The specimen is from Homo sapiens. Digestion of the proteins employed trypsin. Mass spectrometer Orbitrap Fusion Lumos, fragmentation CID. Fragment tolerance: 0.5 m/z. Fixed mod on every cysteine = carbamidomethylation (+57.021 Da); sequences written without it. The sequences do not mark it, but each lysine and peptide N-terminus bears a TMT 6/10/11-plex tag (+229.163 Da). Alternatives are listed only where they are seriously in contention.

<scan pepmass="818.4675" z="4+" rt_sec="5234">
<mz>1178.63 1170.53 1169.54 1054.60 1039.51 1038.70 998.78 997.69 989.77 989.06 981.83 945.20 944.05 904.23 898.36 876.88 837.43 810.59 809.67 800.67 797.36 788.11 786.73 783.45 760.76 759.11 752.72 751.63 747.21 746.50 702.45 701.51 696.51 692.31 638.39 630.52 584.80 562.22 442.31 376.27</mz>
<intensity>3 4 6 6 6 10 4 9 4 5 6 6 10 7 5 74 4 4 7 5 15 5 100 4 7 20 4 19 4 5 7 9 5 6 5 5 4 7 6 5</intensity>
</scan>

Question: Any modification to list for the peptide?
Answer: None to report.

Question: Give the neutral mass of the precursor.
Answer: Neutral mass: 3269.841 Da; formula: (m/z − 1.00728) × 4.

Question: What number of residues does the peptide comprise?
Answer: 23 amino acid residues.

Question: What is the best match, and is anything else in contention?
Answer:
1. VLPVLMDGIQSHPQKPFYTVGEK, firm, 99%

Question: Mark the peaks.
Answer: y1 (376.27), b2 (442.31), y3 (562.22), b4 (638.39), b15 3+ (701.51), b5 or b12-H2O 2+ (751.63), y16 3+ (759.11), y17 3+ (797.36), y11 2+ (876.88), y21 3+ (944.05), b7 (997.69), b7 M+1 (998.78), y8 (1169.54), y8 M+1 (1170.53)

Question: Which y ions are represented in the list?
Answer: y1, y3, y8, y11, y16, y17 and y21.